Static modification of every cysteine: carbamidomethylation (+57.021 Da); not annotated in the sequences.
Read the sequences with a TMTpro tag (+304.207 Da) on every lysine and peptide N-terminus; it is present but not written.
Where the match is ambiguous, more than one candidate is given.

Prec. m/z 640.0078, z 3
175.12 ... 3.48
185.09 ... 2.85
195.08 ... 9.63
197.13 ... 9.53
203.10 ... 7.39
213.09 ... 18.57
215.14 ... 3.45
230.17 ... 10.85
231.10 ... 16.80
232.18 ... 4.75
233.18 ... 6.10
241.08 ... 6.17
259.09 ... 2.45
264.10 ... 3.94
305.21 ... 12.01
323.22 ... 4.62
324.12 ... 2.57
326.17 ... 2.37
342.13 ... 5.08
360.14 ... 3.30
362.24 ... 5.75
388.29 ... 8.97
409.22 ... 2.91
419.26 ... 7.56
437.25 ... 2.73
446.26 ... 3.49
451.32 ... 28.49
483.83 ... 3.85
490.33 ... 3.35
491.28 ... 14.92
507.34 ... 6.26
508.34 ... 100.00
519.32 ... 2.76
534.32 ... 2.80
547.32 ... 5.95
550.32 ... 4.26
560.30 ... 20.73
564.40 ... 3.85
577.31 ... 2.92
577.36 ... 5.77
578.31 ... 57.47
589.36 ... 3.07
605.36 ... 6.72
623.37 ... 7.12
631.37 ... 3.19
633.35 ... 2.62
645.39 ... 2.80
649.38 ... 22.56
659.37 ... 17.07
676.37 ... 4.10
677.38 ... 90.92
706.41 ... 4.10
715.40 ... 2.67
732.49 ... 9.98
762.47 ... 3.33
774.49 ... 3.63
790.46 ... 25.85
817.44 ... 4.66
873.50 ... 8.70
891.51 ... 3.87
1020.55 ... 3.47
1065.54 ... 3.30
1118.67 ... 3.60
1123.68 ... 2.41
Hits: {"GESVITEEM[Oxidation]NGK": "99%"}
PTMs: oxidation on M9
Molecular formula: C68[13C]14H138N16[15N]4O29S
Monoisotopic mass: 1917.0010 Da
Error: +0.3 ppm
Share of listed intensity explained: 75%
Source protein: Erythrocyte membrane protein band 4.1-like 2 (Epb41l2, A0A0G2K162)
Observed mass: 1917.002 Da
What each peak is:
451.32	y1
508.34	y2
362.24	b1
491.28	b2
578.31	b3
677.38	b4
790.46	b5
891.51	b6
1020.55	b7
490.33	y2-H2O
605.36	y3-NH3
560.30	b3-H2O
659.37	b4-H2O
873.50	b6-H2O
550.32	a3
649.38	a4
762.47	a5
197.13	internal IT-H2O
203.10	internal TE-CO
213.09	internal TE-H2O
215.14	internal IT
231.10	internal TE
241.08	internal EE-H2O
259.09	internal EE
342.13	internal TEE-H2O
360.14	internal TEE
305.21	intact tag

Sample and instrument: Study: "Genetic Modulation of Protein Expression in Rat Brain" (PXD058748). organism=Rattus norvegicus. Conditions of this sample: material: whole brain. enzyme=trypsin. Data were collected with HCD fragmentation on Orbitrap Fusion.